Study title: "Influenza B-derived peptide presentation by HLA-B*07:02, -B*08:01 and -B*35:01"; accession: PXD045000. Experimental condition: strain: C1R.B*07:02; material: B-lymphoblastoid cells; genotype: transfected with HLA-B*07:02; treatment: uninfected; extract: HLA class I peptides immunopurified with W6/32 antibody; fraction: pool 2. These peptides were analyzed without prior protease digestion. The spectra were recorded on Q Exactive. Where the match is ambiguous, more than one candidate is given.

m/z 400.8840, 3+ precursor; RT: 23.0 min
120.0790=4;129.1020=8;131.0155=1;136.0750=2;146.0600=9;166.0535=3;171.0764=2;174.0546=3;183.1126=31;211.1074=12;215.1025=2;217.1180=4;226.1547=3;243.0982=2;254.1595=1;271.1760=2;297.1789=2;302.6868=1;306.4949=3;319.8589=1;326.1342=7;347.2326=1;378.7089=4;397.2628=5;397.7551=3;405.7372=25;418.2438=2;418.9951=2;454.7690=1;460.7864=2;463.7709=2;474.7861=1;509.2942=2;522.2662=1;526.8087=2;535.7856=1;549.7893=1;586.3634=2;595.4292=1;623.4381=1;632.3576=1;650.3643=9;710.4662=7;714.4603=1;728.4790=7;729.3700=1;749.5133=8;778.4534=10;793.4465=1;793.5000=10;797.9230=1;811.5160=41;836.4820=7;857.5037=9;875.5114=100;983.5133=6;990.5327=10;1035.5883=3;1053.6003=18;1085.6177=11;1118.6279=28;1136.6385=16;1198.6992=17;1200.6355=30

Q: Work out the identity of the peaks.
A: 166.05 is y1; 522.27 is y4; 650.36 is y5; 778.45 is y6; 875.51 is y7; 990.53 is y8; 211.11 is b2; 326.13 is b3; 418.24 is b7++; 474.79 is b8++; 1035.59 is b9; 586.36 is y5-CH4SO; 632.36 is y5-H2O; 714.46 is y6-CH4SO; 811.52 is y7-CH4SO; 857.50 is y7-H2O; 509.29 is b9-H2O++; 183.11 is a2; 1200.64 is p; 623.44 is int(PKKRI); 710.47 is int(PKKRIS)

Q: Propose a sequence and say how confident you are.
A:
1. [Gln->pyro-Glu]-QVDPKKRISM[Oxidation]: confident

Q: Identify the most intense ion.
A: The signal at m/z 875.5114 corresponds to y7, namely the last 7 residues (PKKRISM), charge 1+.

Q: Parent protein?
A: Maternal embryonic leucine zipper kinase (MELK, Q14680), residues 245 to 254.

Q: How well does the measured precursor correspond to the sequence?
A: Calculation gives m/z 400.8850, hence an error of -2.6 ppm.